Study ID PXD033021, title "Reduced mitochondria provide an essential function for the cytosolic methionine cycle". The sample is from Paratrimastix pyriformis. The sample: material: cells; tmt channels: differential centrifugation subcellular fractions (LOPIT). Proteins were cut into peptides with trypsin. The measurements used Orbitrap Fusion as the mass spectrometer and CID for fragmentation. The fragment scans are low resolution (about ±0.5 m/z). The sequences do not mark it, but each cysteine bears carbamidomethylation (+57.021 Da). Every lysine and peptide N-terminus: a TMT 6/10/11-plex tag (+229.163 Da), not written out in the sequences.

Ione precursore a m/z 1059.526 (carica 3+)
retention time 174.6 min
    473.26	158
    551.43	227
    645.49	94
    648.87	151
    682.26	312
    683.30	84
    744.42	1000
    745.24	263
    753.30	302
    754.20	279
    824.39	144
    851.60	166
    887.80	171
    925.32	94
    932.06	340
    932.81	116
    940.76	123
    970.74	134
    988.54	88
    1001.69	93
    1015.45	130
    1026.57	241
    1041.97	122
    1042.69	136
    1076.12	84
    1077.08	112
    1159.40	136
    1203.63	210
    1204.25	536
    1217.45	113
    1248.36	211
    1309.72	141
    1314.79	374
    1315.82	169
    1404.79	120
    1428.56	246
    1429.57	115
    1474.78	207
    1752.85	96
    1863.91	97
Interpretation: DQTAVPVCTLPQYAYDVTTAAMQTFR - secure
Bond coverage: 15 of 25
Source protein: Dipeptidyl aminopeptidase B (PAPYR_5203, A0ABQ8UI67)
Residues: 275-300
Organism: Paratrimastix pyriformis
Termini: one end was not made by the enzyme
Order not shown by the fragments: D1-Q2, T3-A4, P6-V7, C8-T9, P11-Y13, Y15-V17, Q23-T24, F25-R26
Fragment ions: 473.26 -> b2, 551.43 -> y4, 645.49 -> b4, 682.26 -> y5, 683.30 -> y5 isotope, 744.42 -> b5, 745.24 -> b5 isotope, 753.30 -> y6, 824.39 -> y7, 887.80 -> b14 2+, 925.32 -> y8, 932.06 -> y16 2+, 940.76 -> b7, 988.54 -> y17 2+, 1026.57 -> y9 or b16 2+, 1076.12 -> b17 2+, 1203.63 -> b20-H2O 2+, 1217.45 -> y21 2+, 1248.36 -> b21 2+, 1314.79 -> b10, 1315.82 -> b10 isotope, 1428.56 -> b24 2+, 1474.78 -> y13